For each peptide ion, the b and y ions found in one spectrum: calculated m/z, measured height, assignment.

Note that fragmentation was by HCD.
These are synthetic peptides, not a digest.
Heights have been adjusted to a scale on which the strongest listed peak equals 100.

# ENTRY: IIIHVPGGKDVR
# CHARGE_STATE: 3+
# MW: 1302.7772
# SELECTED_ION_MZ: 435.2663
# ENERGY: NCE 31
            m/z (Th) relative abundance %                  ion
             175.119                 3.67                   y1
             227.175                14.65                   b2
             259.158                 0.41                 y4²⁺
             274.187                39.62                   y2
             287.669                 0.85                 y5²⁺
             316.180                 1.17                 y6²⁺
             340.259                 0.48                   b3
             364.706                14.33                 y7²⁺
             389.214                 4.48                   y3
             414.240                 7.67                 y8²⁺
             477.318                 4.43                   b4
             482.770                11.65                 y9²⁺
             515.806                 0.31                b10²⁺
             517.309                 0.48                   y4
             539.312                 9.68                y10²⁺
             574.331                 1.62                   y5
             576.387                 1.79                   b5
             595.854                 4.06                y11²⁺
             631.352                 7.27                   y6
             728.405               100.00                   y7
             827.473                16.16                   y8
             964.532                 1.65                   y9

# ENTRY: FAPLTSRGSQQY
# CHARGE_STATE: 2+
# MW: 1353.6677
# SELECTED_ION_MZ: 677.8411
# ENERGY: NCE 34
            m/z (Th) relative abundance %                  ion
             182.081                18.79                   y1
             219.113                18.40                   b2
             310.140                 9.09                   y2
             316.166                 5.99                   b3
             438.198                 0.79                   y3
             568.788                21.04                y10²⁺
             582.252                 1.31                   y5
             604.307                 0.78                y11²⁺
             738.353                 5.00                   y6
             773.430                 1.69                   b7
             825.385                26.71                   y7
             830.452                 4.54                   b8
             917.484                 2.31                   b9
             926.433               100.00                   y8
            1039.517                46.73                   y9
            1045.542                 7.43                  b10
            1136.569                68.46                  y10
            1173.601                 1.18                  b11
            1207.607                 3.50                  y11

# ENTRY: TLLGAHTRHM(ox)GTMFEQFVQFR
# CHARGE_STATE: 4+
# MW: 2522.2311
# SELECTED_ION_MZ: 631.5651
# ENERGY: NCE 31
            m/z (Th) relative abundance %                  ion
             175.119                18.84                   y1
             215.139                29.98                   b2
             225.627                 2.05                 y3²⁺
             275.161                 4.70                 y4²⁺
             322.187                25.39                   y2
             328.223                 2.13                   b3
             348.695                 7.14                 y5²⁺
             412.724                 4.39                 y6²⁺
             431.556                 2.05                b12³⁺
             450.246                78.47                   y3
             524.259                 2.14                b14³⁺
             549.314               100.00                   y4
             567.273                 7.30                b15³⁺
             596.306                 4.13                b11²⁺
             646.830                15.09                b12²⁺
             696.383                87.99                   y5
             712.350                49.56                b13²⁺
             770.374                 6.84                y19³⁺
             785.885                36.91                b14²⁺
             824.441                21.00                   y6
             850.406                54.10                b15²⁺
             914.435                42.07                b16²⁺
             915.432                21.40                y14²⁺
             953.484                 5.28                   y7
             987.969                 8.57                b17²⁺